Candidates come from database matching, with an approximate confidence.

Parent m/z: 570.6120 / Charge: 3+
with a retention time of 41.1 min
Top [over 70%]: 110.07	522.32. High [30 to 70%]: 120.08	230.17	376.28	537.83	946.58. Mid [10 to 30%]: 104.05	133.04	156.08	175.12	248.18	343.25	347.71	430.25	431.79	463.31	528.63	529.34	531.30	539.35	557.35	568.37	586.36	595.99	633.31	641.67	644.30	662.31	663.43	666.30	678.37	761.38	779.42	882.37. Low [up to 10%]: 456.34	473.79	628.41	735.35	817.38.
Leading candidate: [TMT6plex]-LPQMETDC[Carbamidomethyl]FSPR 90%
Precursor error: +1.5 ppm
Intensity explained: 25%
Bond coverage: 5 of 11
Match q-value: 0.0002
From protein: Ubiquitin protein ligase E3 component n-recognin 4 (Ubr4, F1LQI5)
Residues the ladder does not order: P2-Q3, M4-E5, T6-D7, C8-P11
Labelled peaks:
y1 +R 175.12
y5 666.30
y7 +TD 882.37
b1 +[TMT6plex]-L 343.25
b3 +PQ 568.37
imm(M) 104.05
imm(F) 120.08
imm(C(cam)) 133.04
whole tag 230.17

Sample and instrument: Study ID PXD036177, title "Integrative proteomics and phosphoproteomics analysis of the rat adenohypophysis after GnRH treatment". Source species: Rattus norvegicus. Sample details: material: adenohypophysis; multiplexed conditions: negative control and GnRH (gonadorelin) treated. Proteins were digested with trypsin. The measurements used Q Exactive HF as the mass spectrometer and HCD for fragmentation.